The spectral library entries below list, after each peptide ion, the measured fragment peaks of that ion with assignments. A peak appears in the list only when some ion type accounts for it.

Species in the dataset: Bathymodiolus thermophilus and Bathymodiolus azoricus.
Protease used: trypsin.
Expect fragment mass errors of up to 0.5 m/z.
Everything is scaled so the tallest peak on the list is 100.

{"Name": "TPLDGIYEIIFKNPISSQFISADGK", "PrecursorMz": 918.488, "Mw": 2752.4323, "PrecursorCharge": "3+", "peaks": [[477.23,26.4,"y5"],[590.41,21.9,"y6"],[597.40,15.0,"b6"],[625.46,24.6,"y12²⁺"],[682.42,22.7,"y13²⁺"],[737.35,43.2,"y7"],[744.33,21.4,"b13-NH3²⁺ or b13-H2O²⁺"],[746.64,52.3,"y14²⁺"],[752.99,14.8,"b13²⁺"],[820.35,37.8,"y15²⁺"],[858.15,27.0,"b15²⁺"],[876.86,20.5,"y16²⁺"],[885.12,31.9,"y24³⁺"],[901.66,13.3,"b16²⁺"],[952.44,35.6,"y9"],[953.37,15.4,"y9 isotope"],[997.75,31.2,"y18²⁺"],[1008.89,13.4,"b18²⁺"],[1039.48,100.0,"y10"],[1040.55,28.5,"y10 isotope"],[1074.02,14.7,"b19-NH3²⁺ or b19-H2O²⁺"],[1079.01,47.5,"y19²⁺"],[1097.49,14.5,"b10-H2O"],[1115.48,40.7,"b10"],[1116.46,23.8,"b10 isotope"],[1136.04,14.2,"y20²⁺"],[1139.24,18.2,"b20²⁺"],[1164.17,59.0,"y21²⁺"],[1218.38,19.7,"b22²⁺"],[1221.90,73.8,"y22²⁺"],[1244.59,16.6,"b11-H2O"],[1249.52,60.7,"y12"],[1250.61,25.0,"y12 isotope"],[1262.52,32.8,"b11"],[1263.62,14.3,"b11 isotope"],[1267.06,15.4,"b23-NH3²⁺ or b23-H2O²⁺"],[1275.73,47.5,"b23²⁺"],[1278.14,24.4,"y23²⁺"],[1363.63,54.7,"y13"],[1364.69,30.9,"y13 isotope"]]}
Assignment confidence: very high

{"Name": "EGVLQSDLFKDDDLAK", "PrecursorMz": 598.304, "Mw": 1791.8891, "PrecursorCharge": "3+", "peaks": [[381.11,11.3,"b4-H2O"],[476.38,4.5,"y8²⁺"],[503.39,14.6,"y13³⁺"],[509.19,15.9,"b5-H2O"],[633.93,100.0,"y11²⁺"],[676.33,4.7,"y6"],[698.15,65.2,"y12²⁺"],[754.66,25.0,"y13²⁺"]]}
Assignment confidence: very high

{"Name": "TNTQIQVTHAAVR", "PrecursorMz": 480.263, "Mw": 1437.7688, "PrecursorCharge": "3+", "peaks": [[216.06,16.8,"b2"],[441.50,24.3,"y8²⁺"],[445.26,4.0,"b4"],[474.38,26.1,"prec-H2O³⁺"],[498.02,42.4,"y9²⁺"],[553.25,27.3,"y5"],[561.99,33.2,"y10²⁺"],[603.60,62.1,"y11-H2O²⁺"],[612.45,100.0,"y11²⁺"]]}
Assignment confidence: very high